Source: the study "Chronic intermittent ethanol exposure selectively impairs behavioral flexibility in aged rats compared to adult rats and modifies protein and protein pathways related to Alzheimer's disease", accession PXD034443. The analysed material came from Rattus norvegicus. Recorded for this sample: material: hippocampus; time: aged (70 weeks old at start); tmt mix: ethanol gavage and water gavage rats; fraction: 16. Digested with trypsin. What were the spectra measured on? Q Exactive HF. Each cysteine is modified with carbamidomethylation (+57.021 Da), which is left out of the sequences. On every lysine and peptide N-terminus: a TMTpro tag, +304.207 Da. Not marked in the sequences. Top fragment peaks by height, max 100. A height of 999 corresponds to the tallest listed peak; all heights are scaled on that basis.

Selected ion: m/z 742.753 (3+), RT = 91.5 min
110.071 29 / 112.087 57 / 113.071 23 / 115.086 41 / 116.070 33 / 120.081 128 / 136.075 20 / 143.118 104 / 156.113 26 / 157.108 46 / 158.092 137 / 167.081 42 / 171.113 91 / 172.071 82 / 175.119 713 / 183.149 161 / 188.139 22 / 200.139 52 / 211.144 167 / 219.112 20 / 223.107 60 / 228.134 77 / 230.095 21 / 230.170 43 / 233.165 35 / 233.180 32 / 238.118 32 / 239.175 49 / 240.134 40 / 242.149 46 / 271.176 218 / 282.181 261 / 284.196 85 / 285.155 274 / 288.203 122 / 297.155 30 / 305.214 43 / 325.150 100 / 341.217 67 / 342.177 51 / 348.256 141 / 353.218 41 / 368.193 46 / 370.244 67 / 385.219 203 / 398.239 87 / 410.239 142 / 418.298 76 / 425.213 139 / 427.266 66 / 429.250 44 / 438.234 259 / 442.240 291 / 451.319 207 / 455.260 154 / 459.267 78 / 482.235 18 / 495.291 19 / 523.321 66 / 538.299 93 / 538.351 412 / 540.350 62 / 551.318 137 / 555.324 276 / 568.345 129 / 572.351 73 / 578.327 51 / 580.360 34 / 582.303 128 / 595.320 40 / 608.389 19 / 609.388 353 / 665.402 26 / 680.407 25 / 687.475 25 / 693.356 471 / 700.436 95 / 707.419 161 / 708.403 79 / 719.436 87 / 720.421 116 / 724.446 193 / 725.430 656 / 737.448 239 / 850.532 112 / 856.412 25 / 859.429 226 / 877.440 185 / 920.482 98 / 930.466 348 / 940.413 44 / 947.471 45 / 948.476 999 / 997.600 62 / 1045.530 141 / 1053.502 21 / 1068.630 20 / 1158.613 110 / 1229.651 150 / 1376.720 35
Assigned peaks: {"y1 +K": 451.319, "y2 +S": 538.351, "y3 +A": 609.388, "y4 +Q": 737.448, "y5 +L": 850.532, "y6 +F": 997.600, "y7 +A": 1068.630, "b1 +L": 418.298, "b2 +C": 578.327, "b3 +D": 693.356, "b5 +PS": 877.440, "b6 +A": 948.476, "b7 +P": 1045.530, "b8 +L": 1158.613, "b9 +A": 1229.651, "b10 +F": 1376.720, "y4-H2O": 719.436, "y4-NH3": 720.421, "b5-H2O": 859.429, "b6-H2O": 930.466, "a6": 920.482, "internal-APL": 282.181, "internal-APLA": 353.218, "internal-PLAF": 429.250, "imm(F)": 120.081, "intact tag": 305.214}
Potential peptides:
1) LCDPSAPLAFLQASK 99%
Mods: only the fixed ones; Molecular formula: C88[13C]14H166N20[15N]4O28S; Explained intensity: 40%; Backbone bonds with an ion: 13 of 14; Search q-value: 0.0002; Protein match: Adhesion G protein-coupled receptor B1 (Adgrb1, C0HL12); Organism: Rattus norvegicus; Residues whose order the peaks leave open: P4-S5